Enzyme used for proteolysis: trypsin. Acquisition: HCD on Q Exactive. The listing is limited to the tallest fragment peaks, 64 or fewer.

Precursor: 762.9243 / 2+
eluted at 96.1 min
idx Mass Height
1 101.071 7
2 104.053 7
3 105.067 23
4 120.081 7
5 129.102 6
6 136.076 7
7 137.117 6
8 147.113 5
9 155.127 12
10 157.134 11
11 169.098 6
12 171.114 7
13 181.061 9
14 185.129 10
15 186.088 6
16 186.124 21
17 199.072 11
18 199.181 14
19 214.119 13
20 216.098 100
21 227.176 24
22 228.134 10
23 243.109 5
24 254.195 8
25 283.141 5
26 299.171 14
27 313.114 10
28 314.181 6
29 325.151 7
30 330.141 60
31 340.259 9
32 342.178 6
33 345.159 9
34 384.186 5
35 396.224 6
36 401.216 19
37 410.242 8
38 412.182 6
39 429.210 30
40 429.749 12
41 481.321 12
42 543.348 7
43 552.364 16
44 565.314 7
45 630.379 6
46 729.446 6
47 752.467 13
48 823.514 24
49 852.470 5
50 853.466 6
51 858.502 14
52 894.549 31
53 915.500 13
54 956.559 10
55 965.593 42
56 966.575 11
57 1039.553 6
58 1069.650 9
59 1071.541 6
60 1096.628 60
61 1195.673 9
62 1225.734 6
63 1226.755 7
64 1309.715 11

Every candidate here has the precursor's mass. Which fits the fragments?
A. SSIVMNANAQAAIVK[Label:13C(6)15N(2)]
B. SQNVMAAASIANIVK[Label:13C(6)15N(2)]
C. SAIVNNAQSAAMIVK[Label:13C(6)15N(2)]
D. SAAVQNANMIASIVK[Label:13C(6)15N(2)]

(B)
How many b and y ions match? 2 for A, 12 for B, 2 for C and 3 for D.

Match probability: 90%
Annotation: 101.071: immonium Q, 104.053: immonium M, 137.117: y1-H2O, 155.127: y1, 157.134: internal IA-CO, 185.129: internal IA, 186.088: internal AN, 186.124: internal NV-CO, 199.072: b2-NH3, 214.119: internal NV, 216.098: b2, 228.134: internal NI, 243.109: internal QN, 254.195: y2, 299.171: internal IAN, 313.114: b3-NH3, 330.141: b3, 342.178: internal QNV, 345.159: internal NVM, 401.216: a4, 412.182: b4-NH3, 429.210: b4, 481.321: y4, 552.364: y5, 752.467: y7, 823.514: y8, 894.549: y9, 965.593: y10, 1096.628: y11